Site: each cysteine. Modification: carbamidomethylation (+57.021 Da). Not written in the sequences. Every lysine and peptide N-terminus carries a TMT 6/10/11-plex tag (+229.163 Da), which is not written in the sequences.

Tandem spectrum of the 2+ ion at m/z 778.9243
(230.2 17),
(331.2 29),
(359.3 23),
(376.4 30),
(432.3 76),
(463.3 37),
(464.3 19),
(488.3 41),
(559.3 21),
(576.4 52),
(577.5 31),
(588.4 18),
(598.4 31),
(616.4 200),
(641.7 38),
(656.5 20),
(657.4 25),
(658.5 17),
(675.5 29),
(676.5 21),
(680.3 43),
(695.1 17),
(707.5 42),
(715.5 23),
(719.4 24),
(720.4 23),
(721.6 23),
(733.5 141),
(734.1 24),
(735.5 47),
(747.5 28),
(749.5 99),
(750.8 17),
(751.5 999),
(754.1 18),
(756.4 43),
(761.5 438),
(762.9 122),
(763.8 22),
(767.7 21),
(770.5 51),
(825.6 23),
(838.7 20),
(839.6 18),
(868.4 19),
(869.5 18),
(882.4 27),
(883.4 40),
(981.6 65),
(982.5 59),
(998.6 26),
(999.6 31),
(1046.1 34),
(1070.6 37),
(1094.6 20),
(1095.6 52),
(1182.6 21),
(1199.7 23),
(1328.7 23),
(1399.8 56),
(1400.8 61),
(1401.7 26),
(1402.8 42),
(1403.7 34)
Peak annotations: y1 +K 376.4 | y2 +S 463.3 | y3 +L 576.4 | y4 +V 675.5 | y5 +Y 838.7 | y6 +C 998.6 | b2 +EE 488.3 | b4 +AC 719.4 | b5 +Y 882.4 | b7 +VL 1094.6 | y4-H2O 657.4 | a1 331.2
Interpretation: EEACYVLSK
Match confidence: 90%
Modified residues: only the fixed ones | Formula: C63[13C]8H115N13[15N]2O21S | Mass error: +1.2 ppm | Explained intensity: 9% | Observed mass: 1555.834 Da

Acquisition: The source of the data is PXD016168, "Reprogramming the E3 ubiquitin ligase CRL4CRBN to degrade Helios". The sample originates from Homo sapiens. Recorded for this sample: run type: fraction series; strain: Jurkat; material: cells; health: T-cell acute lymphoblastic leukemia cell line; time: 4 hours; tmt channels: vehicle (DMSO) x3, ALV1 1 µM, ALV2 1 µM; fraction: 23. Proteolysis was carried out with trypsin. The instrument in this experiment was Orbitrap Fusion Lumos; ions were fragmented by CID. Expect fragment mass errors of up to 0.5 m/z.